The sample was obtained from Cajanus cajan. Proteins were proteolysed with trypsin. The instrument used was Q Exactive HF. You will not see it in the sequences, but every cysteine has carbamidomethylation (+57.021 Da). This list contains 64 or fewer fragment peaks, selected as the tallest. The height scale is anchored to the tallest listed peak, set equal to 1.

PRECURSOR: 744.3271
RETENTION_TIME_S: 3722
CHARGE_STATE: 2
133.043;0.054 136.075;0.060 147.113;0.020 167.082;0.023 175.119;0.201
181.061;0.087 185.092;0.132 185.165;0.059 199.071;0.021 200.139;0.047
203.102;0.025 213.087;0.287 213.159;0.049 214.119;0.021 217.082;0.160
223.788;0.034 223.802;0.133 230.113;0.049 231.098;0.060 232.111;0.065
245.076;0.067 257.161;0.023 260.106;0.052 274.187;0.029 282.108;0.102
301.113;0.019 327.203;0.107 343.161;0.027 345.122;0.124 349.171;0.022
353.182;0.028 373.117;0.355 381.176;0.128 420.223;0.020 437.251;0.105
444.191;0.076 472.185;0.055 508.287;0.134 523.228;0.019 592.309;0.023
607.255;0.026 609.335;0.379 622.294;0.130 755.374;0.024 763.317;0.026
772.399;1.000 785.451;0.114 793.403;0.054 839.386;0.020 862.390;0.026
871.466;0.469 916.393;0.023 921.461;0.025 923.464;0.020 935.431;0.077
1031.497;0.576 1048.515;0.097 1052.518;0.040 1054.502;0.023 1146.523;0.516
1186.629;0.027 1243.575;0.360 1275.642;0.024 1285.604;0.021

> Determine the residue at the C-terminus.
The residue is arginine (R).

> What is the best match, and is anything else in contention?
1. DEPDCVYTAYVR (very strong, 99%)

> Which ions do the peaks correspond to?
133.043 → Imm-C(cam)
136.075 → Imm-Y
175.119 → y1
185.092 → PD-CO internal
213.087 → PD internal
217.082 → a2
232.111 → CV-CO internal
245.076 → b2
257.161 → y2-NH3
260.106 → CV internal
274.187 → y2
373.117 → PDC internal
420.223 → y3-NH3
437.251 → y3
472.185 → PDCV internal
508.287 → y4
592.309 → y5-NH3
609.335 → y5
622.294 → y10++
755.374 → y6-NH3
772.399 → y6
871.466 → y7
1031.497 → y8
1146.523 → y9
1243.575 → y10

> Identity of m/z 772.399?
The peak at m/z 772.399 is y6: the last 6 residues (YTAYVR), charge 1+.